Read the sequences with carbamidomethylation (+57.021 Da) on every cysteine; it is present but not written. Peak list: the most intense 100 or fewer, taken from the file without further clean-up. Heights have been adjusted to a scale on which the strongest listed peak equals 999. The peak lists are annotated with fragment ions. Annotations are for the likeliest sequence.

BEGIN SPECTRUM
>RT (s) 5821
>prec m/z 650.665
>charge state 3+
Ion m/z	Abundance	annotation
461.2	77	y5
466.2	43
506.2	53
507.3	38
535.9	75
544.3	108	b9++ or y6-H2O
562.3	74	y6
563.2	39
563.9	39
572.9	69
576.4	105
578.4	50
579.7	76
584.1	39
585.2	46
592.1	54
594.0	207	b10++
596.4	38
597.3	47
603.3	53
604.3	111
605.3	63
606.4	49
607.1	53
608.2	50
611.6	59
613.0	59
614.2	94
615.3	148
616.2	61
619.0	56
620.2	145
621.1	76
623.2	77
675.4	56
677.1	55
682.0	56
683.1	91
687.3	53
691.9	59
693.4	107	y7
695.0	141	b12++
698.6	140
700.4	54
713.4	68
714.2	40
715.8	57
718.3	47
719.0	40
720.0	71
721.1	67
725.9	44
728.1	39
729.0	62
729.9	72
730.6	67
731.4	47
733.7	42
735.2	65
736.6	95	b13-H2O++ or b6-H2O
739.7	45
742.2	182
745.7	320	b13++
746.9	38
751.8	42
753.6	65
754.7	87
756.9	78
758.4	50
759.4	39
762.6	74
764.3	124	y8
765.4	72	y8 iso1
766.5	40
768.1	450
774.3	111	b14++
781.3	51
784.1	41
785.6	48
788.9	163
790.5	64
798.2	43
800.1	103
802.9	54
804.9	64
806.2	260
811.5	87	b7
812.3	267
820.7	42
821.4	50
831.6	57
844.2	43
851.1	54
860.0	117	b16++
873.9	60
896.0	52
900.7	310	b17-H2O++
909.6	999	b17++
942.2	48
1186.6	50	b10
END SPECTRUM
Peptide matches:
1) DILQQRGYLVAMTGDGVN | very strong
Elemental formula: C83H136N24O28S
Backbone bonds with an ion: 8 of 17
Observed mass: 1948.973 Da

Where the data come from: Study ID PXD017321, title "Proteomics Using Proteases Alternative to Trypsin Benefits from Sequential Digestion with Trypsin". The specimen is from Schizosaccharomyces pombe OY26. The sample: strain: oy26; material: whole cell lysate; extract: in-gel digest with AspN. Protein digestion was performed with Asp-N. Fragmentation by CID; spectra measured on LTQ Orbitrap Elite. MS2 resolution: low (0.5 m/z tolerance).